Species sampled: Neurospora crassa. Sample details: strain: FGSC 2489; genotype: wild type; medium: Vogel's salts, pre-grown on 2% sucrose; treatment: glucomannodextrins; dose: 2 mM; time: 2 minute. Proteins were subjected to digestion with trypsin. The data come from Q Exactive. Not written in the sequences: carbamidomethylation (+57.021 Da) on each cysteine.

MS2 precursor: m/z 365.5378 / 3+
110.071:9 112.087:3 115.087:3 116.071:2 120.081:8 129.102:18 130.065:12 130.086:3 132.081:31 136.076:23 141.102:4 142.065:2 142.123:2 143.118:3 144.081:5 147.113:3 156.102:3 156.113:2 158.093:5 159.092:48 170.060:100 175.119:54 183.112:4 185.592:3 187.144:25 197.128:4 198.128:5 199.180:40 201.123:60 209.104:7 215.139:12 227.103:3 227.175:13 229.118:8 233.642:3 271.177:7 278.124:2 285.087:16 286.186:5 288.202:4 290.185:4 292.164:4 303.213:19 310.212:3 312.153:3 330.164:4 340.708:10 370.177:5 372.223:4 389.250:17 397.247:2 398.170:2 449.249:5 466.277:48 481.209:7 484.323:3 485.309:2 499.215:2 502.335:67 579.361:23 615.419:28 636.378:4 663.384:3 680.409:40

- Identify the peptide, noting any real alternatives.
  WDITLYKR
Confidence in the match: near certain

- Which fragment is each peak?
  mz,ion
175.119,y1
159.092,W immonium
466.277,y3
680.409,y5
579.361,y4
136.076,Y immonium
303.213,y2
340.708,y5++
286.186,y2-NH3
158.093,y1-NH3
449.249,y3-NH3
330.164,internal DIT
290.185,y4++
112.087,R-NH3 immonium
233.642,y3++
663.384,y5-NH3
312.153,internal DIT-H2O
397.247,y6++

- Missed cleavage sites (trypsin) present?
  1, after K7.

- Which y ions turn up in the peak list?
  y1, y2, y3, y4, y5 and y6.

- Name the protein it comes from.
  1,3-beta-glucanosyltransferase (gel-3, Q1K677), residues 131 to 138.

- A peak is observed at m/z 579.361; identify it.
  m/z 579.361 = y4; the last 4 residues (LYKR), charge 1+.